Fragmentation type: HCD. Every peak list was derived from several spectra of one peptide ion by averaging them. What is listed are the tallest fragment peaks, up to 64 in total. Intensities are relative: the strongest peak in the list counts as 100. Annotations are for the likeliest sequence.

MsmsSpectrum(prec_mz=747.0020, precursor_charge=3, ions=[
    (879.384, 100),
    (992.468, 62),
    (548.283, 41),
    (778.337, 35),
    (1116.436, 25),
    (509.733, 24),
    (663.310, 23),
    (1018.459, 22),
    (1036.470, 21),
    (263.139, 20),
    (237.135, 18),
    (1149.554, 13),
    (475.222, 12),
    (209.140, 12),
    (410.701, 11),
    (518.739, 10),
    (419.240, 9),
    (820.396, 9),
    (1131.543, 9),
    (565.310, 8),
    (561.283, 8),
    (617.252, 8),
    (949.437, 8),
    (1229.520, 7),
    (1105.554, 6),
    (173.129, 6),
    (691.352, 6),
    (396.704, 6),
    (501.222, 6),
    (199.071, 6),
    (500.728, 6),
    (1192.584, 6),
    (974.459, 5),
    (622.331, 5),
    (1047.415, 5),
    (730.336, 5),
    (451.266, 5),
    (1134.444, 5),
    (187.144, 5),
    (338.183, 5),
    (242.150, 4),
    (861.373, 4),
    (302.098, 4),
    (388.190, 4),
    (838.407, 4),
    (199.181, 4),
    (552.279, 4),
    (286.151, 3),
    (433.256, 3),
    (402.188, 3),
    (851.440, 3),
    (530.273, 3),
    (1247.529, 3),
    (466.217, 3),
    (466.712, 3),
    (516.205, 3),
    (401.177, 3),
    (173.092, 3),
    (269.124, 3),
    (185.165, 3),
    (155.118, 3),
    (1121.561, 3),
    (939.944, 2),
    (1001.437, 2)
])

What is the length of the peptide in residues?
19 residues in total.

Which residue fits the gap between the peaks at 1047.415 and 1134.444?
With a residue mass of 87.032, serine (S) matches the gap of 87.029.

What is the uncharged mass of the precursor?
2237.984 Da, calculated as (m/z − 1.00728) × 3.

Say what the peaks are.
- 879.384: y7
- 992.468: y8
- 548.283: y4
- 778.337: y6
- 1116.436: b10-H2O
- 663.310: y5
- 1036.470: b10-H3PO4
- 263.139: y2
- 237.135: b2
- 1149.554: b11-H3PO4
- 475.222: b9-H3PO4²⁺
- 209.140: a2
- 410.701: b8-H3PO4²⁺
- 518.739: b10-H3PO4²⁺
- 419.240: y3
- 820.396: b8-H3PO4
- 565.310: b5
- 949.437: b9-H3PO4
- 1229.520: b11-H2O
- 1105.554: y9
- 691.352: b7-H3PO4
- 1192.584: y10
- 974.459: y8-H2O
- 622.331: b6
- 1047.415: b9
- 451.266: b4
- 1134.444: b10
- 338.183: b3
- 861.373: y7-H2O
- 286.151: internal ER
- 433.256: b4-H2O
- 530.273: y4-H2O
- 1247.529: b11
- 516.205: internal DDER
- 401.177: internal DER
- 939.944: b17-H3PO4²⁺

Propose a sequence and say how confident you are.
HVTLNGS[Phospho]EESIITDDERPF 0.99

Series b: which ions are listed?
b2, b3, b4, b5, b6, b9, b10 and b11.

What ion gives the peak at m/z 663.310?
m/z 663.310 = y5; the last 5 residues (DERPF), charge 1+.